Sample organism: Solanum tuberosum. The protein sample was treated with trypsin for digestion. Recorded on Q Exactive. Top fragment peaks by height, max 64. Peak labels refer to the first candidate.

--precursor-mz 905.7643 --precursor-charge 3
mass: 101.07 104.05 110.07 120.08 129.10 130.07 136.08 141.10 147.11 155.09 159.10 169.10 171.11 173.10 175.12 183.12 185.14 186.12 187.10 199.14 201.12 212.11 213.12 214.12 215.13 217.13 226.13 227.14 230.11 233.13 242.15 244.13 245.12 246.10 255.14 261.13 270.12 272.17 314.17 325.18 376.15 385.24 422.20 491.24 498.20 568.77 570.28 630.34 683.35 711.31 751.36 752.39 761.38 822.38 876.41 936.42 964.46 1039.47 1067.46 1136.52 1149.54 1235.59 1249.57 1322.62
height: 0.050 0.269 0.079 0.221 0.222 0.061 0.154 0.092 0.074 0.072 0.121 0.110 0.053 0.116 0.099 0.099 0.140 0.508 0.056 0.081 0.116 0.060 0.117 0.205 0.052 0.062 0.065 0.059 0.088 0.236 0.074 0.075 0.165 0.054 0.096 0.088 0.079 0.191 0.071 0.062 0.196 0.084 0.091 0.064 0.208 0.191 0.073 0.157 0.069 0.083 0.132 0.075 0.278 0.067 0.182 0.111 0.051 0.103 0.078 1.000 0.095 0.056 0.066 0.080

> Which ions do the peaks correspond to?
  175.12 y1 +R
  272.17 y2 +P
  630.34 y6
  761.38 y7 +M
  876.41 y8 +D
  1039.47 y9 +Y
  1136.52 y10 +P
  568.77 y10^2
  1235.59 y11 +V
  1322.62 y12 +S
  214.12 b2 +NV
  711.31 b7
  964.46 b10 +PGV
  1149.54 b13 +AGG
  186.12 a2
  171.11 int. VA
  325.18 int. PGVA
  376.15 int. PYD
  498.20 int. PDGPM
  104.05 Imm-M
  136.08 Imm-Y

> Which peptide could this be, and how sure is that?
NVPDGPMPGVAGGMLSVPYDMGGMLPR
Reliability: confident

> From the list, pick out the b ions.
b2, b7, b10 and b13.

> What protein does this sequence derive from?
Polyadenylate-binding protein (KY290_009949, A0ABQ7VWD9), residues 533 to 559 (other genes whose proteins hold it: 1).

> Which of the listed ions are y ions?
y1, y2, y6, y7, y8, y9, y10, y11 and y12.